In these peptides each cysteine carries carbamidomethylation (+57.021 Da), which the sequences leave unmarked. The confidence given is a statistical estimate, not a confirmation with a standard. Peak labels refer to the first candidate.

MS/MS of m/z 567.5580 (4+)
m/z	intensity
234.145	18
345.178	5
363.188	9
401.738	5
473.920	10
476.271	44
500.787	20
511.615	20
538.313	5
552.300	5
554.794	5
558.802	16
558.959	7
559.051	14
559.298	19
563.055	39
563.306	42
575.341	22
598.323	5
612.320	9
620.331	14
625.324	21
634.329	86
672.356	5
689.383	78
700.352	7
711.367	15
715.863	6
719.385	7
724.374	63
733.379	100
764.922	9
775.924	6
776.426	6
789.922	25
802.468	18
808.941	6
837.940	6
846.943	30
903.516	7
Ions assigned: y(2) 234.15 | y(3)-H2O 345.18 | y(3) 363.19 | y(7)^2 401.74 | y(4) 476.27 | y(9)^2 500.79 | b(5) 538.31 | precursor-H2O^4 563.06 | precursor-NH3^4 563.31 | y(5) 575.34 | b(12)-H2O^2 625.32 | b(12)^2 634.33 | y(6)-NH3 672.36 | y(6) 689.38 | b(14)-H2O^2 724.37 | b(14)^2 733.38 | y(14)^2 764.92 | b(15)^2 789.92 | y(7) 802.47 | b(16)-H2O^2 837.94 | b(16)^2 846.94 | y(8) 903.52
Likeliest peptide: GRLPNNSSRPSTPTINVLESK 0.99
Modifications: none | Elemental formula: C95H163N31O33 | Calculated mass: 2266.2030 Da | Residues the ladder does not order: G1-N5, N6-S7, S8-T12, S20-K21

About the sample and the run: Ions fragmented via HCD. Origin: chemical peptide synthesis.